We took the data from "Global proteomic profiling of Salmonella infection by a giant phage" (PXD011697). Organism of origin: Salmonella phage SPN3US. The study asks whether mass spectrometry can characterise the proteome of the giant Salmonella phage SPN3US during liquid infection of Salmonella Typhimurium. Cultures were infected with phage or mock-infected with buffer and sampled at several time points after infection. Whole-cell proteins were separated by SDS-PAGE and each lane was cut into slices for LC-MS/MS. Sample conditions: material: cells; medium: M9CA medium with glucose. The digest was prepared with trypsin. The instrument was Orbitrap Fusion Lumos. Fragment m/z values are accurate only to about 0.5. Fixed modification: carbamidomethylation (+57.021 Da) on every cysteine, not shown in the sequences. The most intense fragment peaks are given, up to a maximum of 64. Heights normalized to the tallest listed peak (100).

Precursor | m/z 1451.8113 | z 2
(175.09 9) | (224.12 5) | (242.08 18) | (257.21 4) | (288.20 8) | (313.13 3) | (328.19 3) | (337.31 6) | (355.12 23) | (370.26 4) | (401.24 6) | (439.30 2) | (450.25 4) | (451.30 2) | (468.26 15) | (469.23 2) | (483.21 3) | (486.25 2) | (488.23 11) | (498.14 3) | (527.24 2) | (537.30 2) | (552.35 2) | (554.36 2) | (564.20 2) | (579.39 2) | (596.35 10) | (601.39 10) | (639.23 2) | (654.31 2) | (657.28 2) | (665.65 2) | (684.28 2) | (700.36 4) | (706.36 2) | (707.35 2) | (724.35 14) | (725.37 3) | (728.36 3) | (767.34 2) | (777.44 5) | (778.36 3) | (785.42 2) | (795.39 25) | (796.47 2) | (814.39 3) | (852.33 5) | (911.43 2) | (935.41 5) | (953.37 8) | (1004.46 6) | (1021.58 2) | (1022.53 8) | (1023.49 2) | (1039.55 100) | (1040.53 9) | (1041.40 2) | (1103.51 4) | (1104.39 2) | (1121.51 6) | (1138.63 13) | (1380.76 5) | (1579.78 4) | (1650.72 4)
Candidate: [+42.0106]-AQILQQAGTSVLAQANQVPQNVLSLLR
Posterior probability: 0.90
Modified residues: acetylation on the N-terminus
Matched intensity: 81%
Bond coverage: 20 of 26
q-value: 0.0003
Residues the ladder does not order: A1-Q2, V11-A13, Q14-A15, N16-Q17, P19-Q20
Ions assigned:
175.09 y(1)
288.20 y(2)
401.24 y(3)
488.23 y(4)
601.39 y(5)
700.36 y(6)
814.39 y(7)
1039.55 y(9)
1138.63 y(10)
1380.76 y(12)
1579.78 y(14)
242.08 b(2)
355.12 b(3)
468.26 b(4)
596.35 b(5)
724.35 b(6)
795.39 b(7)
852.33 b(8)
953.37 b(9)
1040.53 b(10)
1021.58 y(9)-H2O
224.12 b(2)-H2O
450.25 b(4)-H2O
706.36 b(6)-H2O
707.35 b(6)-NH3
777.44 b(7)-H2O
935.41 b(9)-H2O
1121.51 b(11)-H2O
767.34 a(7)
1022.53 b(10)-H2O or y(9)-NH3
469.23 b(4) iso1
725.37 b(6) iso1
1041.40 b(10) iso1